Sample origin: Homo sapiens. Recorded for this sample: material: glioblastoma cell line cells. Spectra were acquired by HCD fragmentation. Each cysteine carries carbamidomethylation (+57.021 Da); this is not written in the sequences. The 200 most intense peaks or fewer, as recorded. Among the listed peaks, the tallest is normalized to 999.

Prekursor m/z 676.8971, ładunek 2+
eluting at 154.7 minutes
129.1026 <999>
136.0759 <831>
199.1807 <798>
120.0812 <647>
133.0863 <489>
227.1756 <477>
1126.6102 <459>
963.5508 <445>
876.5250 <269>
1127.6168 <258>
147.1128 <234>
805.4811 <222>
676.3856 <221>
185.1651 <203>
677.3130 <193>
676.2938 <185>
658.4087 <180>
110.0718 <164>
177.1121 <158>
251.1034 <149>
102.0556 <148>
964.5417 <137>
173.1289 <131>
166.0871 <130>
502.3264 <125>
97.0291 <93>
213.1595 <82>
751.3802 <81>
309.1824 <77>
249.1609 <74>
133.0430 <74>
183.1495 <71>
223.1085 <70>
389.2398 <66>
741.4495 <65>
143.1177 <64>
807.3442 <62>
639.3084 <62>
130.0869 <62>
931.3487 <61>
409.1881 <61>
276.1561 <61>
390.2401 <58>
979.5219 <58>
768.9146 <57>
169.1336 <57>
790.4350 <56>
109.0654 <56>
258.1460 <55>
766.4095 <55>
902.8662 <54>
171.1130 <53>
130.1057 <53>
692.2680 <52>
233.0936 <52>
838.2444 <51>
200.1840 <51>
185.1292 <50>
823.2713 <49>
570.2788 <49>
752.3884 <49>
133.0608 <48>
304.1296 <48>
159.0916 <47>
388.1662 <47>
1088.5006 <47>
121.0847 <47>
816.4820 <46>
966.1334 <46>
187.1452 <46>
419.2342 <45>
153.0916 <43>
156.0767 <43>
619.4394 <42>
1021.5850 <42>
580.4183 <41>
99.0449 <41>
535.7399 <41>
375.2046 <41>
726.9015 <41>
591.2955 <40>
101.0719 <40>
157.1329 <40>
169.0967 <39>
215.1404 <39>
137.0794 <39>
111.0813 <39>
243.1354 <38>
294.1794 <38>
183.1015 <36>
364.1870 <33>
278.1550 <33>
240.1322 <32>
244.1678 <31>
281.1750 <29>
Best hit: LLYSAFGVIIEK
How sure: near certain, 99%
Molecular formula: C66H105N13O17
Neutral mass: 1351.780 Da
Assigned peaks:
129.1026 → y1-H2O
136.0759 → imm(Y)
199.1807 → a2
120.0812 → imm(F)
227.1756 → b2
1126.6102 → y10
963.5508 → y9
876.5250 → y8
1127.6168 → y10 iso1
147.1128 → y1
805.4811 → y7
185.1651 → int(VI-CO)
658.4087 → y6
251.1034 → int(YS)
102.0556 → imm(E)
964.5417 → b9
502.3264 → y4
213.1595 → int(VI)
223.1085 → int(YS-CO)
389.2398 → y3
130.0869 → y1-NH3
276.1561 → y2
258.1460 → y2-H2O
130.1057 → y1-H2O iso1
233.0936 → int(YS-H2O)
200.1840 → a2 iso1
121.0847 → imm(F) iso1
375.2046 → int(AFGV)
215.1404 → int(IE-CO)
137.0794 → imm(Y) iso1
243.1354 → int(IE)
364.1870 → int(LYS)